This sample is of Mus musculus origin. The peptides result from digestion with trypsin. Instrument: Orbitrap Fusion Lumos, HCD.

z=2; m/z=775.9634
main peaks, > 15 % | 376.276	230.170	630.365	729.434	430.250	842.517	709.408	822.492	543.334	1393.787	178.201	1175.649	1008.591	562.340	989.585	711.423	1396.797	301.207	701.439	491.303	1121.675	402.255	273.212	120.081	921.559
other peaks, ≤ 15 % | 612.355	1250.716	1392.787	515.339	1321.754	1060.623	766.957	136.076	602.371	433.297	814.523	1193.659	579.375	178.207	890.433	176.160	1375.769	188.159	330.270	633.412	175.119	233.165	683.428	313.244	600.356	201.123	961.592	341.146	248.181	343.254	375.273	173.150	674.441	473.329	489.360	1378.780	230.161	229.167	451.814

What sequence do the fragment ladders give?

The 2+ precursor ion, m/z 775.9634, has neutral mass 1549.912 Da.

y fragments, read from the C-terminus, starting with one water and one proton (19.018):
y1 376.276: +357.258 = K(+229.16)
y2 491.303: +115.027 = D
y3 562.340: +71.037 = A
y4 709.408: +147.068 = F
y5 822.492: +113.084 = L/I
y6 921.559: +99.067 = V
y7 1008.591: +87.032 = S
y8 1121.675: +113.084 = L/I
y9 1250.716: +129.041 = E
From the last y ion to the whole peptide (MH+): 300.20 = A with the terminal +229.16

We read the b series from the N-terminus, starting from a proton (1.007):
b1 301.207: +300.200 = A with the terminal +229.16
b2 430.250: +129.043 = E
b3 543.334: +113.084 = L/I
b4 630.365: +87.031 = S
b5 729.434: +99.069 = V
b6 842.517: +113.083 = L/I
b7 989.585: +147.068 = F
b8 1060.623: +71.038 = A
b9 1175.649: +115.026 = D
The last b ion falls 357.26 short of MH+ minus water, which corresponds to K(+229.16)

The peptide in the match is [TMT6plex]-AELSVIFADK[TMT6plex], at 1549.912 Da by calculation. Telling L from I takes more than these masses.

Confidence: secure, 99%
Ion assignments:
* 120.081 = imm. F
* 201.123 = internal LS
* 230.170 = cleaved tag
* 273.212 = a_1
* 301.207 = b_1
* 376.276 = y_1
* 402.255 = a_2
* 430.250 = b_2
* 491.303 = y_2
* 515.339 = a_3
* 543.334 = b_3
* 562.340 = y_3
* 602.371 = a_4
* 612.355 = b_4-18
* 630.365 = b_4
* 701.439 = a_5
* 709.408 = y_4
* 711.423 = b_5-18
* 729.434 = b_5
* 766.957 = p-18^2
* 814.523 = a_6
* 822.492 = y_5
* 842.517 = b_6
* 921.559 = y_6
* 961.592 = a_7
* 989.585 = b_7
* 1008.591 = y_7
* 1060.623 = b_8
* 1121.675 = y_8
* 1175.649 = b_9
* 1250.716 = y_9